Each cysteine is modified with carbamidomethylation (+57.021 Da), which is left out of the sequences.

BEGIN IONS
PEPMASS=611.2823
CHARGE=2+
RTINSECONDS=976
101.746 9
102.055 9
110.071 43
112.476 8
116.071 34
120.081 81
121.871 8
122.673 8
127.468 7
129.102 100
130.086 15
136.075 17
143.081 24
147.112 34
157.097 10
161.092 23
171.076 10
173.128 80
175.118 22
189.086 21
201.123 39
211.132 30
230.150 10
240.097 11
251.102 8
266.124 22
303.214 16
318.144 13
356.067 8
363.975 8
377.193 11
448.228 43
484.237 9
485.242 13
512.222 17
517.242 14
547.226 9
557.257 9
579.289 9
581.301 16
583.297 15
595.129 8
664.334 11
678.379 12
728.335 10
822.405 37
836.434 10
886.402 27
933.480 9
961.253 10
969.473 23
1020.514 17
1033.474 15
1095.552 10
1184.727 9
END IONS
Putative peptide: STFGTM(+15.99)YDRK
Confidence in the match: 99%
Error: +0.4 ppm | Share of listed intensity explained: 45% | From protein: Nascent polypeptide-associated complex subunit alpha, muscle-specific form-like isoform X1 (LOC116289450, A0A6P8H9N4) | Precursor neutral mass: 1220.550 Da | Order not shown by the fragments: S1-T2, G4-T5, Y7-D8
Peak labels:
y1-18 129.102
imm F 120.081
y7-64 822.405
y1 147.112
y7 886.402
y8-64 969.473
a2 161.092
b2 189.086
imm Y 136.075
y2 303.214
y4 581.301
y1-17 130.086
y8 1033.474
y8^2 517.242
b3-18 318.144
y8-64^2 485.242
y5-64 664.334
b2-18 171.076
y5 728.335

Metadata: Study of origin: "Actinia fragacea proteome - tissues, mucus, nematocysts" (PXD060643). Taxonomy: Actinia fragacea. The sample: material: nematocysts; extract: SDT buffer protein extract, trypsin digest. The peptides come from proteins digested with trypsin. Measured on Q Exactive HF.